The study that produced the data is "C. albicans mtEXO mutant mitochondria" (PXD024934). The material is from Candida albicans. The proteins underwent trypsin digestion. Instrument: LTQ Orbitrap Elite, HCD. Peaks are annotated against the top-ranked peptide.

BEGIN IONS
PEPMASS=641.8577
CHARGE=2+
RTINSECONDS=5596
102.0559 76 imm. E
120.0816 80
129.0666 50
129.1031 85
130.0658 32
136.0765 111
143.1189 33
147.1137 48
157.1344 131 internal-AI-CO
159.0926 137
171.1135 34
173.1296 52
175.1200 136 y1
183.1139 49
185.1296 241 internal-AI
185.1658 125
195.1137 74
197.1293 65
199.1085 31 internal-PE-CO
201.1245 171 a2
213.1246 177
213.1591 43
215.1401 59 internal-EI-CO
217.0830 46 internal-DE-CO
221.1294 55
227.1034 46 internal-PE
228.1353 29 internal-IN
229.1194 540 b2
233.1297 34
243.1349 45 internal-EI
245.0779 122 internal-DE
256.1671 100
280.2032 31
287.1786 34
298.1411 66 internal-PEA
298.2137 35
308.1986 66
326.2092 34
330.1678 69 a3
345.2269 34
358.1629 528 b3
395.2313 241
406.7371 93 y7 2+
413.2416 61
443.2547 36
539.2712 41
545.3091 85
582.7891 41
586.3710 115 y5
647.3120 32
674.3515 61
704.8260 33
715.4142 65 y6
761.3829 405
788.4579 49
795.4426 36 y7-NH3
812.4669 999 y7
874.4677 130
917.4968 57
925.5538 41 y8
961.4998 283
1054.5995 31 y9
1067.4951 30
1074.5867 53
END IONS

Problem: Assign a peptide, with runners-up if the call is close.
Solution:
1. LDEIPEAINLR [99%]

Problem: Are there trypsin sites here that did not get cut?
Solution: No missed sites.

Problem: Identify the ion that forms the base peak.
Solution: The peak at m/z 812.4669 belongs to y7, i.e. the last 7 residues (PEAINLR), charge 1+.

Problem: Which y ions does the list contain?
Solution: y1, y5, y6, y7, y8 and y9.